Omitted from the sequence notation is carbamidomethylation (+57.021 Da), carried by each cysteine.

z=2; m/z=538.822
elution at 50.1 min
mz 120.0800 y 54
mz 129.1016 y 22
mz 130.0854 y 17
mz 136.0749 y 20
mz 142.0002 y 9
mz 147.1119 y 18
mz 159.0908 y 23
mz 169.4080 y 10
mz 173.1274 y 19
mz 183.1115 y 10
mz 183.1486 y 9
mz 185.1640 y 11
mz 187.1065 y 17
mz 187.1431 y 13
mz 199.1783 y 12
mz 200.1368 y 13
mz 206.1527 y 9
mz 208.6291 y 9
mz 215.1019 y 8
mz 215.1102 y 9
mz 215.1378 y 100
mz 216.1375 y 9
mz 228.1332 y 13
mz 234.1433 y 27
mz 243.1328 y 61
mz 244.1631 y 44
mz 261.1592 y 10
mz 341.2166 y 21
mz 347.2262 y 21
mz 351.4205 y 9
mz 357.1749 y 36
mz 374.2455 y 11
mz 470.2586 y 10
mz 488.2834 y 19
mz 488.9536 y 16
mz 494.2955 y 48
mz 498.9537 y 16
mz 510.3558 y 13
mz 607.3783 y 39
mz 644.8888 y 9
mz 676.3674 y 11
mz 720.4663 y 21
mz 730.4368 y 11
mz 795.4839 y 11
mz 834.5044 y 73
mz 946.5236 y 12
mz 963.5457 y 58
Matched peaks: [(120.0800, "imm F"), (129.1016, "y1-H2O"), (130.0854, "y1-NH3"), (147.1119, "y1"), (200.1368, "NL-CO internal"), (215.1378, "a2"), (228.1332, "NL internal"), (234.1433, "y2"), (243.1328, "b2"), (261.1592, "LF internal"), (341.2166, "NLL internal"), (347.2262, "y3"), (357.1749, "b3"), (470.2586, "b4"), (488.2834, "NLLF internal"), (494.2955, "y4"), (607.3783, "y5"), (720.4663, "y6"), (834.5044, "y7"), (946.5236, "y8-NH3"), (963.5457, "y8")]
Matches: {"IENLLFLSK": "confident"}
PTMs: none; Elemental formula: C51H85N11O14; Theoretical neutral mass: 1075.6277 Da; Explained intensity: 67%; Bond coverage: 8 of 8; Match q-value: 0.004; Taxon: Caenorhabditis elegans; Peptide ends: one end was not made by the enzyme; Order not fixed by the main ion series: none

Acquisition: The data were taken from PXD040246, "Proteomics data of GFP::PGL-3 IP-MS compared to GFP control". The sample is from Caenorhabditis elegans. Experimental condition: material: embryos; treatment: heat stress (26 °C); extract: GFP-Trap immunoprecipitation. The enzyme used for digestion was trypsin. MS2 spectra: HCD, acquired on Orbitrap Exploris 480.